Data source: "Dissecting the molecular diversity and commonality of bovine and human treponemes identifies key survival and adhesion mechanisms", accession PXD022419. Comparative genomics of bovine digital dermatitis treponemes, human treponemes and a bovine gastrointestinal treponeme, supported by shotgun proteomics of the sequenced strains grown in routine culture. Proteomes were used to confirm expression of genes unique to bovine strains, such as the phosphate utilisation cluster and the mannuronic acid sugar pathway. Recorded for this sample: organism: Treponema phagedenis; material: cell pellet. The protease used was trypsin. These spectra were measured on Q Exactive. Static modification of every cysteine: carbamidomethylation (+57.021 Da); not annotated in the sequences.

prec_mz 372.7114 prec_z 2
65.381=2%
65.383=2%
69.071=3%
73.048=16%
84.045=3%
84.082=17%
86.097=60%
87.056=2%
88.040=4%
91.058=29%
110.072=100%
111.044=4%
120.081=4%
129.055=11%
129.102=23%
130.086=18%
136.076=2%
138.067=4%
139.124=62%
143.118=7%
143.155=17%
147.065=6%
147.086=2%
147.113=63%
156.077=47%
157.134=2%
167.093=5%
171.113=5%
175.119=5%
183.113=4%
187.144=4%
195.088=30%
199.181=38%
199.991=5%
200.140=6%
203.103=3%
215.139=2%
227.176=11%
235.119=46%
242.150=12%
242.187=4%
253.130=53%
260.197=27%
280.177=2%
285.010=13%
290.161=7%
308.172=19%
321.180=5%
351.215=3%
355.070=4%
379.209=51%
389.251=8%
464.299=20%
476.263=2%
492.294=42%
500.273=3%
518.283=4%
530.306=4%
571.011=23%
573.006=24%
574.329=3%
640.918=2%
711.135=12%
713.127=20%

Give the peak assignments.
{"156.077": "y1 +H", "253.130": "y2 +P", "195.088": "b2 +HG", "308.172": "b3 +I", "379.209": "b4 +A", "492.294": "b5 +I", "138.067": "y1-H2O", "235.119": "y2-H2O", "290.161": "b3-H2O", "167.093": "a2", "280.177": "a3", "351.215": "a4", "464.299": "a5", "143.118": "int(GI-CO)", "171.113": "int(GI)", "242.150": "int(GIA)", "86.097": "immonium L/I", "110.072": "immonium H"}

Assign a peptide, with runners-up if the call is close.
HGIAIPH
Reliability: strong

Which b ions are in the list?
b2, b3, b4 and b5.